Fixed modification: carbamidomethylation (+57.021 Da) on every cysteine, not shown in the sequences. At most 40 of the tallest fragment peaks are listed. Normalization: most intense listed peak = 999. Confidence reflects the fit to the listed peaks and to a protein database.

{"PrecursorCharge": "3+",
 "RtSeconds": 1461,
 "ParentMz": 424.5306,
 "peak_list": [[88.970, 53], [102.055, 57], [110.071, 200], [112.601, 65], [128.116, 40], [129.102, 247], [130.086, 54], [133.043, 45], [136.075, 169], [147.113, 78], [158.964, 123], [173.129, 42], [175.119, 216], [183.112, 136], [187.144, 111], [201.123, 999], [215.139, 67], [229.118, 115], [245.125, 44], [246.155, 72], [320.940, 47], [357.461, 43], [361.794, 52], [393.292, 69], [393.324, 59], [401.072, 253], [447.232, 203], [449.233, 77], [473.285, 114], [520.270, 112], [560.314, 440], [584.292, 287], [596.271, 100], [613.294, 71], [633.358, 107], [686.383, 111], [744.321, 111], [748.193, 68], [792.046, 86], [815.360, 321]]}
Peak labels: 102.055 [E immonium], 110.071 [H immonium], 133.043 [C(cam) immonium], 175.119 [y1], 201.123 [a2], 229.118 [b2], 245.125 [y2-NH3], 447.232 [y4], 584.292 [y5], 744.321 [y6], 815.360 [y7]
Likeliest peptide: DLEVACHNASR
Est. probability: 99%
Calculated mass: 1270.5724 Da
Mass error: -1.9 ppm
Bonds covered: 6 of 10
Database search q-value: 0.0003
Neutral mass: 1270.570 Da
Order not fixed by the main ion series: D1-L2, E3-V4, N8-S10

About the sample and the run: Sampled organism(s): Schistosoma mansoni. Recorded for this sample: material: esophageal fragment of adult worm; time: adult, 45 days after mouse infection. The enzyme used for digestion was trypsin. Spectra were acquired on Q Exactive HF.